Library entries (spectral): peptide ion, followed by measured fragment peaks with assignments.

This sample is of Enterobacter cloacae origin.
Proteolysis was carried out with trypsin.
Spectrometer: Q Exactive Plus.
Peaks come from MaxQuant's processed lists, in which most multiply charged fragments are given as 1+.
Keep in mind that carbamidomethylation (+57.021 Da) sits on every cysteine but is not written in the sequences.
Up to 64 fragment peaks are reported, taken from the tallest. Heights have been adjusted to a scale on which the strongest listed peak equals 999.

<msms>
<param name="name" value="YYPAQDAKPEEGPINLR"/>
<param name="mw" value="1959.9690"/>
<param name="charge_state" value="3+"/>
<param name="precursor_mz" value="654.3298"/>
<msms>
  <pt Mz="136.076" i="559" ann="immonium Y"/>
  <pt Mz="141.102" i="91" ann="internal PA-CO"/>
  <pt Mz="147.113" i="91"/>
  <pt Mz="153.066" i="112"/>
  <pt Mz="159.092" i="116"/>
  <pt Mz="169.097" i="88" ann="internal PA"/>
  <pt Mz="175.119" i="132" ann="y(1)"/>
  <pt Mz="186.088" i="59"/>
  <pt Mz="212.103" i="108"/>
  <pt Mz="240.098" i="422"/>
  <pt Mz="244.093" i="55" ann="internal QD"/>
  <pt Mz="246.156" i="80"/>
  <pt Mz="266.114" i="112"/>
  <pt Mz="273.119" i="54"/>
  <pt Mz="288.203" i="55" ann="y(2)"/>
  <pt Mz="294.109" i="49"/>
  <pt Mz="297.156" i="94" ann="internal PAQ"/>
  <pt Mz="299.139" i="422" ann="a(2)"/>
  <pt Mz="311.136" i="134"/>
  <pt Mz="315.131" i="75" ann="internal AQD"/>
  <pt Mz="327.134" i="48" ann="b(2)"/>
  <pt Mz="361.245" i="206"/>
  <pt Mz="391.161" i="51"/>
  <pt Mz="395.156" i="124"/>
  <pt Mz="412.183" i="126" ann="internal PAQD"/>
  <pt Mz="423.152" i="57"/>
  <pt Mz="460.314" i="75"/>
  <pt Mz="483.223" i="96" ann="internal PAQDA"/>
  <pt Mz="503.258" i="89"/>
  <pt Mz="540.273" i="129"/>
  <pt Mz="560.280" i="634"/>
  <pt Mz="607.383" i="118"/>
  <pt Mz="611.315" i="72" ann="internal PAQDAK"/>
  <pt Mz="637.297" i="53"/>
  <pt Mz="647.287" i="60"/>
  <pt Mz="659.348" i="365"/>
  <pt Mz="665.302" i="59"/>
  <pt Mz="669.406" i="128" ann="y(6)"/>
  <pt Mz="669.853" i="49" ann="y(12)++"/>
  <pt Mz="683.297" i="85"/>
  <pt Mz="736.427" i="106"/>
  <pt Mz="798.455" i="92" ann="y(7)"/>
  <pt Mz="803.429" i="53"/>
  <pt Mz="822.411" i="271"/>
  <pt Mz="850.469" i="274"/>
  <pt Mz="851.492" i="95"/>
  <pt Mz="869.388" i="74"/>
  <pt Mz="956.424" i="51"/>
  <pt Mz="962.491" i="46"/>
  <pt Mz="979.512" i="252"/>
  <pt Mz="989.499" i="48"/>
  <pt Mz="1007.496" i="57"/>
  <pt Mz="1024.544" i="974" ann="y(9)"/>
  <pt Mz="1050.548" i="456"/>
  <pt Mz="1094.521" i="55"/>
  <pt Mz="1141.504" i="115"/>
  <pt Mz="1152.642" i="109" ann="y(10)"/>
  <pt Mz="1223.677" i="51" ann="y(11)"/>
  <pt Mz="1306.619" i="482"/>
  <pt Mz="1338.699" i="51" ann="y(12)"/>
  <pt Mz="1449.739" i="160" ann="y(13)-NH3"/>
  <pt Mz="1466.765" i="189" ann="y(13)"/>
  <pt Mz="1537.802" i="308" ann="y(14)"/>
  <pt Mz="1634.852" i="999" ann="y(15)"/>
</msms>
</msms>
Reliability: very strong

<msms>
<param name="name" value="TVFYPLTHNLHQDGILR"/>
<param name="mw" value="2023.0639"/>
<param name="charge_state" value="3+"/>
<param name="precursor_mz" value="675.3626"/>
<msms>
  <pt Mz="143.118" i="44" ann="internal GI-CO"/>
  <pt Mz="145.097" i="161"/>
  <pt Mz="147.113" i="31"/>
  <pt Mz="157.133" i="40"/>
  <pt Mz="159.077" i="34"/>
  <pt Mz="159.092" i="37"/>
  <pt Mz="171.113" i="73" ann="internal GI"/>
  <pt Mz="173.092" i="176"/>
  <pt Mz="173.129" i="464" ann="a(2)"/>
  <pt Mz="175.119" i="154" ann="y(1)"/>
  <pt Mz="183.149" i="53"/>
  <pt Mz="185.165" i="65"/>
  <pt Mz="189.087" i="37"/>
  <pt Mz="197.129" i="36" ann="internal LT-H2O"/>
  <pt Mz="201.123" i="280" ann="b(2)"/>
  <pt Mz="215.140" i="79" ann="internal LT"/>
  <pt Mz="226.083" i="37"/>
  <pt Mz="239.114" i="31" ann="internal TH"/>
  <pt Mz="243.134" i="87"/>
  <pt Mz="268.166" i="38"/>
  <pt Mz="270.182" i="108"/>
  <pt Mz="283.145" i="95"/>
  <pt Mz="327.133" i="44"/>
  <pt Mz="348.192" i="116" ann="b(3)"/>
  <pt Mz="415.220" i="50"/>
  <pt Mz="428.195" i="37"/>
  <pt Mz="431.179" i="45"/>
  <pt Mz="458.311" i="156" ann="y(4)"/>
  <pt Mz="483.266" i="37"/>
  <pt Mz="505.285" i="84"/>
  <pt Mz="573.335" i="44" ann="y(5)"/>
  <pt Mz="658.342" i="34"/>
  <pt Mz="688.333" i="63"/>
  <pt Mz="699.340" i="37"/>
  <pt Mz="700.354" i="44"/>
  <pt Mz="701.395" i="59" ann="y(6)"/>
  <pt Mz="749.404" i="53"/>
  <pt Mz="796.396" i="693"/>
  <pt Mz="805.409" i="36"/>
  <pt Mz="813.436" i="33"/>
  <pt Mz="851.395" i="73"/>
  <pt Mz="853.388" i="37"/>
  <pt Mz="869.435" i="39"/>
  <pt Mz="909.487" i="36"/>
  <pt Mz="950.419" i="32"/>
  <pt Mz="951.536" i="46" ann="y(8)"/>
  <pt Mz="958.478" i="48"/>
  <pt Mz="966.502" i="290"/>
  <pt Mz="968.429" i="125"/>
  <pt Mz="969.448" i="44"/>
  <pt Mz="983.439" i="31"/>
  <pt Mz="1065.578" i="246" ann="y(9)"/>
  <pt Mz="1067.513" i="68"/>
  <pt Mz="1081.522" i="72"/>
  <pt Mz="1110.492" i="54"/>
  <pt Mz="1202.633" i="124" ann="y(10)"/>
  <pt Mz="1202.651" i="101"/>
  <pt Mz="1247.549" i="88"/>
  <pt Mz="1303.690" i="254" ann="y(11)"/>
  <pt Mz="1495.808" i="144" ann="y(13)-H2O"/>
  <pt Mz="1513.828" i="999" ann="y(13)"/>
  <pt Mz="1532.727" i="110"/>
  <pt Mz="1676.896" i="338" ann="y(14)"/>
  <pt Mz="1823.951" i="268" ann="y(15)"/>
</msms>
</msms>
Reliability: very strong

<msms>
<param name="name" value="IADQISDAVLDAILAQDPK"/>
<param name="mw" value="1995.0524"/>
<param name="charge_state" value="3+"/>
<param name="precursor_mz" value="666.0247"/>
<msms>
  <pt Mz="147.113" i="56" ann="y(1)"/>
  <pt Mz="157.134" i="107" ann="a(2)"/>
  <pt Mz="185.129" i="106" ann="b(2)"/>
  <pt Mz="187.072" i="45" ann="internal AD"/>
  <pt Mz="199.181" i="37"/>
  <pt Mz="201.124" i="32" ann="internal IS"/>
  <pt Mz="226.156" i="95" ann="y(2)-H2O"/>
  <pt Mz="229.119" i="189" ann="internal LD"/>
  <pt Mz="244.094" i="134" ann="internal DQ"/>
  <pt Mz="244.166" i="922" ann="y(2)"/>
  <pt Mz="274.104" i="59" ann="internal SDA"/>
  <pt Mz="300.156" i="195" ann="b(3)"/>
  <pt Mz="315.131" i="136" ann="internal ADQ"/>
  <pt Mz="328.187" i="63" ann="internal VLD"/>
  <pt Mz="355.071" i="66"/>
  <pt Mz="359.029" i="243"/>
  <pt Mz="359.194" i="136" ann="y(3)"/>
  <pt Mz="367.235" i="37"/>
  <pt Mz="373.173" i="55" ann="internal SDAV"/>
  <pt Mz="387.189" i="33" ann="internal ISDA"/>
  <pt Mz="399.223" i="60" ann="internal DAVL"/>
  <pt Mz="413.241" i="80" ann="internal LDAI"/>
  <pt Mz="428.215" i="358" ann="b(4)"/>
  <pt Mz="429.090" i="56"/>
  <pt Mz="469.242" i="37" ann="y(4)-H2O"/>
  <pt Mz="470.222" i="62" ann="y(4)-NH3"/>
  <pt Mz="484.275" i="38"/>
  <pt Mz="486.259" i="52"/>
  <pt Mz="487.253" i="179" ann="y(4)"/>
  <pt Mz="513.304" i="43" ann="a(5)"/>
  <pt Mz="524.271" i="41" ann="b(5)-NH3"/>
  <pt Mz="541.302" i="214" ann="b(5)"/>
  <pt Mz="558.290" i="767" ann="y(5)"/>
  <pt Mz="599.344" i="33"/>
  <pt Mz="601.282" i="84"/>
  <pt Mz="612.346" i="38"/>
  <pt Mz="628.331" i="46" ann="b(6)"/>
  <pt Mz="630.274" i="47"/>
  <pt Mz="654.342" i="50" ann="y(6)-NH3"/>
  <pt Mz="671.375" i="999" ann="y(6)"/>
  <pt Mz="673.373" i="42"/>
  <pt Mz="683.292" i="49"/>
  <pt Mz="701.311" i="127"/>
  <pt Mz="725.340" i="40"/>
  <pt Mz="727.371" i="56"/>
  <pt Mz="729.346" i="50"/>
  <pt Mz="743.359" i="164" ann="b(7)"/>
  <pt Mz="784.460" i="341" ann="y(7)"/>
  <pt Mz="786.422" i="41"/>
  <pt Mz="796.382" i="112" ann="b(8)-H2O"/>
  <pt Mz="800.378" i="140"/>
  <pt Mz="814.396" i="491" ann="b(8)"/>
  <pt Mz="842.428" i="36"/>
  <pt Mz="855.495" i="213" ann="y(8)"/>
  <pt Mz="885.466" i="45" ann="a(9)"/>
  <pt Mz="895.458" i="51" ann="b(9)-H2O"/>
  <pt Mz="896.448" i="71"/>
  <pt Mz="913.465" i="591" ann="b(9)"/>
  <pt Mz="970.522" i="417" ann="y(9)"/>
  <pt Mz="1026.547" i="39" ann="b(10)"/>
  <pt Mz="1083.606" i="177" ann="y(10)"/>
  <pt Mz="1099.528" i="55"/>
  <pt Mz="1141.577" i="162" ann="b(11)"/>
  <pt Mz="1212.612" i="153" ann="b(12)"/>
</msms>
</msms>
Reliability: very strong

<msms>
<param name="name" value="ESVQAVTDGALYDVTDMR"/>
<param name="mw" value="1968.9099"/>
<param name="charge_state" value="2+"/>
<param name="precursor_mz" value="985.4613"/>
<msms>
  <pt Mz="136.076" i="146" ann="immonium Y"/>
  <pt Mz="175.120" i="73" ann="y(1)"/>
  <pt Mz="186.088" i="30"/>
  <pt Mz="199.072" i="63" ann="b(2)-H2O"/>
  <pt Mz="200.103" i="60" ann="internal QA"/>
  <pt Mz="217.082" i="44" ann="b(2)"/>
  <pt Mz="228.135" i="86" ann="internal VQ"/>
  <pt Mz="252.134" i="34"/>
  <pt Mz="254.150" i="36"/>
  <pt Mz="280.129" i="42"/>
  <pt Mz="282.144" i="26"/>
  <pt Mz="297.157" i="25" ann="internal SVQ-H2O"/>
  <pt Mz="298.140" i="132" ann="b(3)-H2O"/>
  <pt Mz="299.172" i="85" ann="internal VQA"/>
  <pt Mz="306.160" i="367" ann="y(2)"/>
  <pt Mz="315.167" i="54" ann="internal SVQ"/>
  <pt Mz="321.156" i="123"/>
  <pt Mz="333.179" i="26"/>
  <pt Mz="338.183" i="38"/>
  <pt Mz="349.152" i="70"/>
  <pt Mz="368.195" i="39"/>
  <pt Mz="386.206" i="31" ann="internal SVQA"/>
  <pt Mz="426.199" i="88" ann="b(4)-H2O"/>
  <pt Mz="434.242" i="43"/>
  <pt Mz="444.210" i="67" ann="b(4)"/>
  <pt Mz="462.240" i="31"/>
  <pt Mz="480.209" i="36"/>
  <pt Mz="497.237" i="223" ann="b(5)-H2O"/>
  <pt Mz="515.248" i="101" ann="b(5)"/>
  <pt Mz="522.237" i="66" ann="y(4)"/>
  <pt Mz="569.297" i="30"/>
  <pt Mz="596.310" i="38" ann="b(6)-H2O"/>
  <pt Mz="597.293" i="58" ann="b(6)-NH3"/>
  <pt Mz="614.317" i="46" ann="b(6)"/>
  <pt Mz="621.304" i="185" ann="y(5)"/>
  <pt Mz="693.320" i="166"/>
  <pt Mz="736.330" i="129" ann="y(6)"/>
  <pt Mz="792.391" i="158"/>
  <pt Mz="899.394" i="222" ann="y(7)"/>
  <pt Mz="907.419" i="51"/>
  <pt Mz="940.437" i="25" ann="b(10)-H2O"/>
  <pt Mz="968.526" i="50"/>
  <pt Mz="1012.478" i="183" ann="y(8)"/>
  <pt Mz="1014.495" i="31"/>
  <pt Mz="1032.509" i="52"/>
  <pt Mz="1054.489" i="86"/>
  <pt Mz="1083.523" i="63" ann="y(9)"/>
  <pt Mz="1140.539" i="479" ann="y(10)"/>
  <pt Mz="1169.513" i="55"/>
  <pt Mz="1188.598" i="25"/>
  <pt Mz="1206.632" i="30"/>
  <pt Mz="1255.561" i="267" ann="y(11)"/>
  <pt Mz="1338.632" i="31"/>
  <pt Mz="1356.614" i="999" ann="y(12)"/>
  <pt Mz="1403.612" i="46"/>
  <pt Mz="1455.683" i="421" ann="y(13)"/>
  <pt Mz="1474.653" i="89"/>
  <pt Mz="1526.720" i="331" ann="y(14)"/>
  <pt Mz="1573.713" i="53"/>
  <pt Mz="1655.765" i="35"/>
  <pt Mz="1674.770" i="33"/>
  <pt Mz="1969.028" i="102"/>
  <pt Mz="2367.055" i="42"/>
  <pt Mz="2479.091" i="104"/>
</msms>
</msms>
Reliability: very strong

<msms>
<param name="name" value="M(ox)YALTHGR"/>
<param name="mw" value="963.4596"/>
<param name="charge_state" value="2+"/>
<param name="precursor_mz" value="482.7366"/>
<msms>
  <pt Mz="70.066" i="444"/>
  <pt Mz="72.082" i="329"/>
  <pt Mz="74.061" i="323" ann="immonium T"/>
  <pt Mz="84.045" i="176"/>
  <pt Mz="84.081" i="375"/>
  <pt Mz="86.097" i="777" ann="immonium L/I"/>
  <pt Mz="97.688" i="118"/>
  <pt Mz="101.072" i="201"/>
  <pt Mz="102.056" i="136"/>
  <pt Mz="104.053" i="260" ann="immonium M"/>
  <pt Mz="110.072" i="355" ann="immonium H"/>
  <pt Mz="112.087" i="108" ann="immonium R-NH3"/>
  <pt Mz="115.087" i="122"/>
  <pt Mz="120.081" i="61"/>
  <pt Mz="127.087" i="79"/>
  <pt Mz="129.103" i="452"/>
  <pt Mz="130.087" i="101"/>
  <pt Mz="136.076" i="294" ann="immonium Y"/>
  <pt Mz="143.081" i="119"/>
  <pt Mz="147.113" i="233"/>
  <pt Mz="156.077" i="68"/>
  <pt Mz="157.061" i="133"/>
  <pt Mz="157.098" i="86"/>
  <pt Mz="158.101" i="128"/>
  <pt Mz="174.091" i="59"/>
  <pt Mz="175.072" i="107"/>
  <pt Mz="175.119" i="455" ann="y(1)"/>
  <pt Mz="184.072" i="107"/>
  <pt Mz="203.067" i="168"/>
  <pt Mz="203.122" i="524"/>
  <pt Mz="205.101" i="104"/>
  <pt Mz="219.114" i="321"/>
  <pt Mz="231.116" i="108"/>
  <pt Mz="232.141" i="163" ann="y(2)"/>
  <pt Mz="235.145" i="104"/>
  <pt Mz="247.108" i="98" ann="b(2)-CH4SO"/>
  <pt Mz="277.090" i="65"/>
  <pt Mz="283.112" i="551" ann="a(2)"/>
  <pt Mz="292.170" i="61" ann="y(5)++"/>
  <pt Mz="311.106" i="322" ann="b(2)"/>
  <pt Mz="318.146" i="143" ann="b(3)-CH4SO"/>
  <pt Mz="354.201" i="140"/>
  <pt Mz="366.180" i="257"/>
  <pt Mz="369.200" i="238" ann="y(3)"/>
  <pt Mz="382.145" i="311" ann="b(3)"/>
  <pt Mz="415.209" i="71"/>
  <pt Mz="418.207" i="90"/>
  <pt Mz="470.249" i="577" ann="y(4)"/>
  <pt Mz="531.288" i="111"/>
  <pt Mz="583.334" i="755" ann="y(5)"/>
  <pt Mz="632.338" i="141"/>
  <pt Mz="654.371" i="999" ann="y(6)"/>
  <pt Mz="694.354" i="133"/>
  <pt Mz="714.226" i="66"/>
  <pt Mz="732.236" i="118"/>
  <pt Mz="734.237" i="127"/>
  <pt Mz="761.378" i="138"/>
  <pt Mz="817.425" i="212" ann="y(7)"/>
  <pt Mz="827.406" i="176"/>
  <pt Mz="827.419" i="330"/>
  <pt Mz="883.445" i="350"/>
  <pt Mz="900.471" i="286"/>
  <pt Mz="946.462" i="141"/>
  <pt Mz="964.472" i="224" ann="precursor"/>
</msms>
</msms>
Reliability: very strong